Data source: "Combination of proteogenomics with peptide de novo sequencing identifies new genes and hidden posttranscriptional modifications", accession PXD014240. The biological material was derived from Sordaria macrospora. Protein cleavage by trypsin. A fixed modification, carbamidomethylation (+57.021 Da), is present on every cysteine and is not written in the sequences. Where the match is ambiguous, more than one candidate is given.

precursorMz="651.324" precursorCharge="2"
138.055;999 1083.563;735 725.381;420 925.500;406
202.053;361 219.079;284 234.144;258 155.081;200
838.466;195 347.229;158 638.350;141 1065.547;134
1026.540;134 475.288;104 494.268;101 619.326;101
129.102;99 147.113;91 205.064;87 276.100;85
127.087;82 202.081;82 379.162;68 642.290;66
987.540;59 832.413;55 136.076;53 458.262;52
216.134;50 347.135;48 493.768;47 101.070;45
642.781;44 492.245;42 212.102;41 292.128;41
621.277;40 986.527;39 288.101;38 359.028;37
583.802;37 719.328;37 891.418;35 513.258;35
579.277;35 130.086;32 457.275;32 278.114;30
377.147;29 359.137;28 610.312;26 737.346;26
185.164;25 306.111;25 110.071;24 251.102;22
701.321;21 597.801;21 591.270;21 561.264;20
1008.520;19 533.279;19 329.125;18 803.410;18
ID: AM(ox)GTSLSYQISK, 99%
PTMs: oxidation on M2; Matched intensity: 63%; Bond coverage: 10 of 11; Source protein: Glutamate synthase [NADH] (SMACR_02431, A0A8S8ZNE8); Taxon: Sordaria macrospora; Neutral mass: 1300.633 Da
Peak annotations: 101.070 (Imm-Q), 129.102 (y1-H2O), 130.086 (y1-NH3), 136.076 (Imm-Y), 147.113 (y1), 155.081 (b2-CH4SO), 205.064 (internal M(ox)G), 212.102 (b3-CH4SO), 216.134 (y2-H2O), 219.079 (b2), 234.144 (y2), 251.102 (internal SY), 276.100 (b3), 288.101 (internal M(ox)GT-H2O), 292.128 (internal YQ), 306.111 (internal M(ox)GT), 347.229 (y3), 359.137 (b4-H2O), 377.147 (b4), 379.162 (internal SYQ), 457.275 (y4-H2O), 458.262 (y4-NH3), 475.288 (y4), 492.245 (internal LSYQ), 533.279 (y10-H2O 2+), 619.326 (precursor-CH4SO 2+), 638.350 (y5), 725.381 (y6), 838.466 (y7), 891.418 (b9-CH4SO), 925.500 (y8), 1026.540 (y9), 1065.547 (y10-H2O), 1083.563 (y10)